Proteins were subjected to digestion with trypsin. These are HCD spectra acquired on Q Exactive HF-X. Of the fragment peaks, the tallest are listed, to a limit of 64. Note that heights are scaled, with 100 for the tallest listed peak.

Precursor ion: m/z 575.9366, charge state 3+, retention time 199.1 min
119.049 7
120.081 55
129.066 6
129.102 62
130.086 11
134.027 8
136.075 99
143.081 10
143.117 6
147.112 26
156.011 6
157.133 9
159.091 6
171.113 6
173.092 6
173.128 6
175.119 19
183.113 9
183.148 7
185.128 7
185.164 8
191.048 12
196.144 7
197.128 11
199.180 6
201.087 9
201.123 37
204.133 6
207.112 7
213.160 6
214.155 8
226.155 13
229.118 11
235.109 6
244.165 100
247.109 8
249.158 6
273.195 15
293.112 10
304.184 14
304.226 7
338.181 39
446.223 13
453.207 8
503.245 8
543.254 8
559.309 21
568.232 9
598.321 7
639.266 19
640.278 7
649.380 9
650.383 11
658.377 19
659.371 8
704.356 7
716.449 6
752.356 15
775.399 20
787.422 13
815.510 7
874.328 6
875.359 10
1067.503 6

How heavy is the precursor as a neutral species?
Neutral mass: 1724.788 Da; formula: (m/z − 1.00728) × 3.

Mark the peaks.
y1 at 175.12 | y2 at 338.18 | y3 at 453.21 | y4 at 568.23 | y5 at 639.27 | y6 at 752.36 | b8 at 875.36 | y9-18 at 1067.50 | a2 at 191.05 | Imm-Y at 136.08

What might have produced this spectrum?
GC[+58.0055]TALHYAVLADDYR
Posterior probability: 0.99

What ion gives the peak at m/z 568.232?
At m/z 568.232 the ion is y4, which denotes the last 4 residues (DDYR), charge 1+.

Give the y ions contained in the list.
y1, y2, y3, y4, y5 and y6.

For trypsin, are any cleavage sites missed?
Count: 0.

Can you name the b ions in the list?
b8.